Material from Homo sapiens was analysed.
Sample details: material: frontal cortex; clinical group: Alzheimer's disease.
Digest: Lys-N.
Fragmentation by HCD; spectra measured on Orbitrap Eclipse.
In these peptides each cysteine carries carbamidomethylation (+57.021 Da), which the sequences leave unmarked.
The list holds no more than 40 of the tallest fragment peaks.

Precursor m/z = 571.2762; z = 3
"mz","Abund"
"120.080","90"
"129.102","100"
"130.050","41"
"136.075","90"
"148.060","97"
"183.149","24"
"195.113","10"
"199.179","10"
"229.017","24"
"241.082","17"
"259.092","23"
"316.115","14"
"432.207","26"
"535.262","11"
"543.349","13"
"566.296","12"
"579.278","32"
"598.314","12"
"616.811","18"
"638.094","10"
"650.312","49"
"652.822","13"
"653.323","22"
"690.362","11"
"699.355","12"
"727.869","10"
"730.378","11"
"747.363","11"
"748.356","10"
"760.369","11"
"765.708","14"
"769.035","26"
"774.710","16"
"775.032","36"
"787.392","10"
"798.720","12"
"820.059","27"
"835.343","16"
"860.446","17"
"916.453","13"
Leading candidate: KSTDFAPIKEDFGQE
Conf.: near certain
Next best: none
Modified residues: none; Monoisotopic mass: 1710.8101 Da; Cleavages seen: 7 of 14; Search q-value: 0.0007; Source protein: Microtubule-associated protein 1B (MAP1B, P46821); Residues: 1461-1475; Taxon: Homo sapiens; Observed mass: 1710.807 Da
What each peak is: 148.06 = y1; 120.08 = imm(F); 650.31 = b6; 130.05 = y1-18; 579.28 = b5; 432.21 = b4; 259.09 = y2-17; 616.81 = b11^2; 860.45 = b8; 835.34 = y7-17; 316.12 = y3-17; 747.36 = b7; 730.38 = PIKEDF internal